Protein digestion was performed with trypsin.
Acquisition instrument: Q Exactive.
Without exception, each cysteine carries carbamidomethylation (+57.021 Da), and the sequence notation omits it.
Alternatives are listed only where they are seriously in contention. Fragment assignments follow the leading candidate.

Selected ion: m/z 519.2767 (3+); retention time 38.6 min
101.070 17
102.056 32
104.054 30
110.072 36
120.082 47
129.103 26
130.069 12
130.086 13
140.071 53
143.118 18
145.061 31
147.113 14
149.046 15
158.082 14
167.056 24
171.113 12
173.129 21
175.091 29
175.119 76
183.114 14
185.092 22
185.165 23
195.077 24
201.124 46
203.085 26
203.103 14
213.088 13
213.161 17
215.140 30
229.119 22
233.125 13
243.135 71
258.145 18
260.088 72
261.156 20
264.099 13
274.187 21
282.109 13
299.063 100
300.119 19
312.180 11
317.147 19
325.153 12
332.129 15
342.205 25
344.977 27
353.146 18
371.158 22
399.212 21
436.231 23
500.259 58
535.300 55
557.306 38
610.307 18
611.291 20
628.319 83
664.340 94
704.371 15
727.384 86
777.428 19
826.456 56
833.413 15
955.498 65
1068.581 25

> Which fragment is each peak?
727.384 = y6 | 628.319 = y5 | 175.119 = y1 | 955.498 = y8 | 500.259 = y4 | 826.456 = y7 | 110.072 = immonium H | 102.056 = a1 | 1068.581 = y9 | 342.205 = internal VLE | 371.158 = b4-H2O | 399.212 = y3 | 611.291 = y5-NH3 | 300.119 = b3-H2O | 317.147 = internal QTS | 258.145 = internal SAV | 610.307 = y5-H2O | 101.070 = immonium Q | 203.103 = a2 | 213.088 = b2-H2O | 312.180 = y2

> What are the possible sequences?
ETSAVLEVVQTSHR
Probability: 0.99
Likely interfering peptide: SGDIEVFNR (2+, m/z 518.76): 145.061 = b2 | 260.088 = b3 | 436.231 = y3 | 535.300 = y4 | 664.340 = y5 | 777.428 = y6